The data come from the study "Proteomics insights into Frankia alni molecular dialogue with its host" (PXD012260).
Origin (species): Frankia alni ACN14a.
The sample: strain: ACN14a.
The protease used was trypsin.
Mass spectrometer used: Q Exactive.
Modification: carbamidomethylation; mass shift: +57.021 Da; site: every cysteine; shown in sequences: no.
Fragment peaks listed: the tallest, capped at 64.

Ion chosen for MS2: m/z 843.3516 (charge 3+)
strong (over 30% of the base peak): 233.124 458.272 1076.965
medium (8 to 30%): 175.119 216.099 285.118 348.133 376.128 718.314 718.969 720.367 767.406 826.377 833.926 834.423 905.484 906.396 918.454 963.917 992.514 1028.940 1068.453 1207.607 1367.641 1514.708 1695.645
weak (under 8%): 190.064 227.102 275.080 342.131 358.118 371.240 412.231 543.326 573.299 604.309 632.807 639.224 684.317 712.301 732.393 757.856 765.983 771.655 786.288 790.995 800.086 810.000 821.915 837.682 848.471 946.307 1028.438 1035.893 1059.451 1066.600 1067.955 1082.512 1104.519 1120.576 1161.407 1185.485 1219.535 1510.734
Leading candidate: TGGCPEDCHFCSQSGKFDSPVR 0.99
Calculated mass: 2527.0315 Da
Matched intensity: 63%
Bond coverage: 19 of 21
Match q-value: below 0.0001
Protein: Biotin synthase (bioB, Q0RD46)
Protein's organism: Frankia alni
Neutral mass: 2527.033 Da
Annotation: 175.119 = y1, 371.240 = y3, 458.272 = y4, 573.299 = y5, 720.367 = y6, 848.471 = y7, 905.484 = y8, 992.514 = y9, 1120.576 = y10, 1207.607 = y11, 604.309 = y11 2+, 1367.641 = y12, 684.317 = y12 2+, 1514.708 = y13, 757.856 = y13 2+, 826.377 = y14 2+, 906.396 = y15 2+, 963.917 = y16 2+, 1028.438 = y17 2+, 1076.965 = y18 2+, 771.655 = y19 3+, 1185.485 = y20 2+, 216.099 = b3, 376.128 = b4, 1161.407 = b10, 1035.893 = b18 2+, 1067.955 = y18-H2O 2+, 1068.453 = y18-NH3 2+, 358.118 = b4-H2O, 348.133 = a4, 837.682 = parent-NH3 3+, 227.102 = internal-PE, 275.080 = internal-GGC, 342.131 = internal-PED, 786.288 = internal-PEDCHF